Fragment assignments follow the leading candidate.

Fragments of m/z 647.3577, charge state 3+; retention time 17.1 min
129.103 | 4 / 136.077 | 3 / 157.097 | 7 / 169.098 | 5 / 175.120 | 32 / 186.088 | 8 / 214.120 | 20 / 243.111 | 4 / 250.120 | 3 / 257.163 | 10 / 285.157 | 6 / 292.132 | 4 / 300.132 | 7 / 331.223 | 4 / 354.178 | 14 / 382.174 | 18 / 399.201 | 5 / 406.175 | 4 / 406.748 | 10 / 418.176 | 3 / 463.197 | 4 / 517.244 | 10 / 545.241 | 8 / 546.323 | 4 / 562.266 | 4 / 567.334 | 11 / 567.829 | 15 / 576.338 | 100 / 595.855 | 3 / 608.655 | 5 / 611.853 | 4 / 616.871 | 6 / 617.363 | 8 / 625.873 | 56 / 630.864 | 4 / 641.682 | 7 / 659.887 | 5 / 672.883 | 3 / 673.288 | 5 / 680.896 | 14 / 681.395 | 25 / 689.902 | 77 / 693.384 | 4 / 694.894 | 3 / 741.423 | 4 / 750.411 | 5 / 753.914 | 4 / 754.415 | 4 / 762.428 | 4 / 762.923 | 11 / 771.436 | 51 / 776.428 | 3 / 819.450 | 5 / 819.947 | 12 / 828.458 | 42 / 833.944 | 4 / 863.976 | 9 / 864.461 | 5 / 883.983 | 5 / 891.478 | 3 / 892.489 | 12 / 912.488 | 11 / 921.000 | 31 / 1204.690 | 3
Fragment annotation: 175.120 = y_1 +R | 331.223 = y_2 +R | 406.748 = y_6++ | 576.338 = y_9++ +PIE | 625.873 = y_10++ +V | 689.902 = y_11++ +Q | 771.436 = y_12++ +Y | 828.458 = y_13++ +N | 863.976 = y_14++ +A | 892.489 = y_15++ +G | 921.000 = y_16++ +G | 157.097 = b_2 +VG | 214.120 = b_3 +G | 285.157 = b_4 +A | 399.201 = b_5 +N | 562.266 = b_6 +Y | 567.334 = y_9-H2O++ | 567.829 = y_9-NH3++ | 616.871 = y_10-H2O++ | 617.363 = y_10-NH3++ | 680.896 = y_11-H2O++ | 681.395 = y_11-NH3++ | 762.428 = y_12-H2O++ | 762.923 = y_12-NH3++ | 819.450 = y_13-H2O++ | 819.947 = y_13-NH3++ | 912.488 = y_16-NH3++ | 382.174 = b_5-NH3 | 545.241 = b_6-NH3 | 129.103 = a_2 | 257.163 = a_4 | 641.682 = prec-NH3+++ | 186.088 = internal AN | 243.111 = internal GAN | 292.132 = internal YQ | 300.132 = internal GGAN | 406.175 = internal NYQ | 136.077 = imm. Y
Potential peptides:
1. VGGANYQVPIEVRPERR (99%)
PTMs: none | Monoisotopic mass: 1939.0388 Da | Error: +6.4 ppm | Share of listed intensity explained: 85% | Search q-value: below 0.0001 | Taxon: Acididesulfobacillus acetoxydans

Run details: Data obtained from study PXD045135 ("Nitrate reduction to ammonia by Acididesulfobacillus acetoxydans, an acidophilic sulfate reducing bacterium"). The sample was obtained from Acididesulfobacillus acetoxydans. Experimental condition: strain: DSM 29876; material: cells; medium: anoxic basal medium with glycerol and yeast extract; time: mid-exponential phase; treatment: nitrate as electron acceptor (20 mM nitrate). Proteins were digested with trypsin. MS instrument: Orbitrap Exploris 480 | fragmentation: HCD.